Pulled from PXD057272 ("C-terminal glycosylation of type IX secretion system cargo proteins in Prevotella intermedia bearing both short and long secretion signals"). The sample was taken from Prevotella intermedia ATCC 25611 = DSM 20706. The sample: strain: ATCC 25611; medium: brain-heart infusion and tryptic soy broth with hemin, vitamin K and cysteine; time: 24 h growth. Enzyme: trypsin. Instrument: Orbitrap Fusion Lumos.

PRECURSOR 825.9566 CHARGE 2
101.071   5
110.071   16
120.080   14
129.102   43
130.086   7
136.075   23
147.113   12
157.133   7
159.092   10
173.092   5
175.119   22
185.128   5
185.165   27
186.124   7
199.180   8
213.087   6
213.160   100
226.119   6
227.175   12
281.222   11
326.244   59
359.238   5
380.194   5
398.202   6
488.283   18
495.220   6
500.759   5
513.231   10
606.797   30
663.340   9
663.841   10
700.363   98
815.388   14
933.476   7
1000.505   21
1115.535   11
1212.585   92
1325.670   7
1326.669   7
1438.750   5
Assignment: VLLLPDGKDPDELAR (confident, 99%)
Modified residues: none; Molecular formula: C73H123N19O24; Calculated monoisotopic mass: 1649.8988 Da; From protein: DNA primase (dnaG, A0AAD1BIS9); Location: 341-355; Organism: Prevotella intermedia; Observed mass: 1649.899 Da; Order not shown by the fragments: V1-L2, G7-K8, P10-D11, L13-A14
Peak identities:
101.071   5 (none)
110.071   16 (none)
120.080   14 (none)
129.102   43 (none)
130.086   7 (none)
136.075   23 (none)
147.113   12 (none)
157.133   7 (int LA-CO)
159.092   10 (none)
173.092   5 (none)
175.119   22 (y1)
185.128   5 (int LA)
185.165   27 (a2)
186.124   7 (int GK)
199.180   8 (int LL-CO)
213.087   6 (int PD)
213.160   100 (b2)
226.119   6 (none)
227.175   12 (int LL)
281.222   11 (none)
326.244   59 (b3)
359.238   5 (y3)
380.194   5 (none)
398.202   6 (int PDGK)
488.283   18 (y4)
495.220   6 (none)
500.759   5 (y9²⁺)
513.231   10 (int PDGKD)
606.797   30 (y11²⁺)
663.340   9 (y12²⁺)
663.841   10 (y12²⁺ M+1)
700.363   98 (y6)
815.388   14 (y7)
933.476   7 (none)
1000.505   21 (y9)
1115.535   11 (y10)
1212.585   92 (y11)
1325.670   7 (y12)
1326.669   7 (y12 M+1)
1438.750   5 (y13)